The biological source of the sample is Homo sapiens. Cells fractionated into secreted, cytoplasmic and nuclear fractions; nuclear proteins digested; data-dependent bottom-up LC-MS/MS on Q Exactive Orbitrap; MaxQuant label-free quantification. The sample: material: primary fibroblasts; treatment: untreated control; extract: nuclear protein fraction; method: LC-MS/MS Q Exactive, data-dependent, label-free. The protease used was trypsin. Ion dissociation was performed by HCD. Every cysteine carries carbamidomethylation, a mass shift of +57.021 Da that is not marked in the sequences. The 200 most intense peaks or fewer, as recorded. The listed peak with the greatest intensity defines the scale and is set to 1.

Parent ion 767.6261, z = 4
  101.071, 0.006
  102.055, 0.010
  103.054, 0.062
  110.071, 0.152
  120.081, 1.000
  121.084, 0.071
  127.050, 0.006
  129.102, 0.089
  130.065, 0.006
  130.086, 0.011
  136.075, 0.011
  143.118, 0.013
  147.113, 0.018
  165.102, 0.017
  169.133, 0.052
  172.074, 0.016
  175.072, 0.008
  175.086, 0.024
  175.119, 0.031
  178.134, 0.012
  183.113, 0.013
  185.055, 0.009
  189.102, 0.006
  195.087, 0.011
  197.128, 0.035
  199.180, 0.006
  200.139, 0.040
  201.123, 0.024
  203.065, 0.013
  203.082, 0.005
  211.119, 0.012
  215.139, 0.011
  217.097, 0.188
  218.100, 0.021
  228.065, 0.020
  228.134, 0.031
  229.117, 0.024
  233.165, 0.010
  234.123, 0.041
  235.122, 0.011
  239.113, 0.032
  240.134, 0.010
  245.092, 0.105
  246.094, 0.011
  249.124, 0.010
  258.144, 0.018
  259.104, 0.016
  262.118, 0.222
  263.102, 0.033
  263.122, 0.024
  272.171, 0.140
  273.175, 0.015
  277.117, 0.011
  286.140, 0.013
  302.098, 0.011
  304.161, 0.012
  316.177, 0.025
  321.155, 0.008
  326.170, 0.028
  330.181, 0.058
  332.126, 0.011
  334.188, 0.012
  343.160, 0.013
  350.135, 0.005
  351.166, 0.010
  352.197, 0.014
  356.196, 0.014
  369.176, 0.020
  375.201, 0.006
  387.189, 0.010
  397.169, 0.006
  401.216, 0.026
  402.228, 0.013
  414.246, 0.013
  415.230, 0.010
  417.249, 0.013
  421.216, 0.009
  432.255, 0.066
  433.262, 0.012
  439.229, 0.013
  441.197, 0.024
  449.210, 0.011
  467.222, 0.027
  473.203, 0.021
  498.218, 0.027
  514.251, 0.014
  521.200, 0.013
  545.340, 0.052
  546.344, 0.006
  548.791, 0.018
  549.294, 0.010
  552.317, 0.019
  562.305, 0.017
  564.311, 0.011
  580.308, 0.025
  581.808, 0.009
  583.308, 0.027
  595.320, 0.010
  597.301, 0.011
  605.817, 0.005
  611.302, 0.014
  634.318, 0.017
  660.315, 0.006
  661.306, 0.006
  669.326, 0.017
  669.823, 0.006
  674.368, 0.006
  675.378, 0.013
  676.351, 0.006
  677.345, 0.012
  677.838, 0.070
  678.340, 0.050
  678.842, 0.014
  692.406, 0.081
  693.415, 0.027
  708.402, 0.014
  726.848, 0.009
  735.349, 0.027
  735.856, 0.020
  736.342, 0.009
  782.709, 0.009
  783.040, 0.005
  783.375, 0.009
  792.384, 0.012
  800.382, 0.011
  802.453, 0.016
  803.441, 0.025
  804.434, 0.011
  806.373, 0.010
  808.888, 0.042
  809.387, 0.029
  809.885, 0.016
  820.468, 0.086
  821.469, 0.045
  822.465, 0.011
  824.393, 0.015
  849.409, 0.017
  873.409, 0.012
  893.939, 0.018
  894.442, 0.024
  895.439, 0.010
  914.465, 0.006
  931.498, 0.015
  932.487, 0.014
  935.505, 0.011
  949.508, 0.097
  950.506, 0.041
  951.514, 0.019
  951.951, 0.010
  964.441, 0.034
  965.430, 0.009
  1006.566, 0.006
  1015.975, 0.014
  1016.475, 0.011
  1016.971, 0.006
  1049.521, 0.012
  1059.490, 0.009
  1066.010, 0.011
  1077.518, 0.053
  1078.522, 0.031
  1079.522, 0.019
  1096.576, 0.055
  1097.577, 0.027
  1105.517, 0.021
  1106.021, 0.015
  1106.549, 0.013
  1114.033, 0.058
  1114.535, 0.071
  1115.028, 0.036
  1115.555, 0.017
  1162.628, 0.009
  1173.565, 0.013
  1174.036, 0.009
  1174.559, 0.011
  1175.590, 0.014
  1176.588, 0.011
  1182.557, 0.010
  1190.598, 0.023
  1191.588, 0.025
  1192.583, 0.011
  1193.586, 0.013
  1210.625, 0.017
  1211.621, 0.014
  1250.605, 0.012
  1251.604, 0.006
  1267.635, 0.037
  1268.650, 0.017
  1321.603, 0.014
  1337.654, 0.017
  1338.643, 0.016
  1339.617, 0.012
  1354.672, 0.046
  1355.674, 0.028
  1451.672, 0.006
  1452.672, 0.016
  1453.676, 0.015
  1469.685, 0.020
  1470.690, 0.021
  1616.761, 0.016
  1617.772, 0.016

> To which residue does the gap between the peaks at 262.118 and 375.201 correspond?
The gap is 113.083, which matches leucine or isoleucine (L/I), residue mass 113.084.

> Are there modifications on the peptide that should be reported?
The answer is no.

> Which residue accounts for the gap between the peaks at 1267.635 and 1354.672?
The gap comes to 87.037. The residue that fits is serine (S), residue mass 87.032.

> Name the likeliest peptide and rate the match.
FNLDLTHPVEDGIFDSGNFEQFLREK
Certainty: very high, 99%

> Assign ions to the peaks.
imm(Q): 101.071
imm(E): 102.055
imm(H): 110.071
imm(F): 120.081
imm(F) 13C: 121.084
y1-18: 129.102
y1-17: 130.086
y1: 147.113
PV-28 internal: 169.133
DS-28 internal: 175.072
DS-18 internal: 185.055
PV internal: 197.128
NL-28 internal: 200.139
LD-28 internal: 201.123
DS internal: 203.065
TH-28 internal: 211.119
LT internal: 215.139
NL internal: 228.134
LD internal: 229.117
a2: 234.123
TH internal: 239.113
b2-17: 245.092
b2-17 13C: 246.094
FE-28 internal: 249.124
y2-18: 258.144
SGN internal: 259.104
b2: 262.118
FD internal: 263.102
b2 13C: 263.122
FE internal: 277.117
DGI internal: 286.140
EDG internal: 302.098
PVE internal: 326.170
FDS-18 internal: 332.126
HPV internal: 334.188
NLD internal: 343.160
FDS internal: 350.135
LTH internal: 352.197
b3: 375.201
y6-17(2+): 402.228
y3-18: 414.246
y3-17: 415.230
b7(2+): 421.216
y3: 432.255
y3 13C: 433.262
PVED internal: 441.197
DLTH internal: 467.222
b4-17: 473.203
PVEDG internal: 498.218
y4: 545.340
y4 13C: 546.344
y8(2+): 548.791
y8(2+) 13C: 549.294
y9-17(2+): 597.301
y9(2+): 605.817
PVEDGI internal: 611.302
y10(2+): 634.318
b12-17(2+): 661.306
y11-17(2+): 669.326
y11-17(2+) 13C: 669.823
y5-17: 675.378
y11(2+): 677.838
y11(2+) 13C: 678.340
y11(2+) 13C2: 678.842
y5: 692.406
y5 13C: 693.415
y12(2+): 735.349
y12(2+) 13C: 735.856
y6-18: 802.453
y6-17: 803.441
y13(2+): 808.888
y13(2+) 13C: 809.387
y13(2+) 13C2: 809.885
y6: 820.468
y6 13C: 821.469
b7-17: 824.393
y15(2+): 893.939
y15(2+) 13C: 894.442
y7-18: 931.498
y7-17: 932.487
y7: 949.508
y7 13C: 950.506
y7 13C2: 951.514
y17(2+): 1015.975
y17(2+) 13C: 1016.475
y17(2+) 13C2: 1016.971
y8: 1096.576
y8 13C: 1097.577
y19-17(2+): 1105.517
y19-17(2+) 13C: 1106.021
y19(2+): 1114.033
y19(2+) 13C: 1114.535
y19(2+) 13C2: 1115.028
y20-18(2+): 1173.565
y20(2+): 1182.557
y9-17: 1193.586
y9: 1210.625
y9 13C: 1211.621
y10-17: 1250.605
y10-17 13C: 1251.604
y10: 1267.635
b12-17: 1321.603
y11-17: 1337.654
y11: 1354.672
y11 13C: 1355.674
y12-17: 1452.672
y12-17 13C: 1453.676
y12: 1469.685
y12 13C: 1470.690
y13: 1616.761
y13 13C: 1617.772

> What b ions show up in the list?
b2, b3 and b7.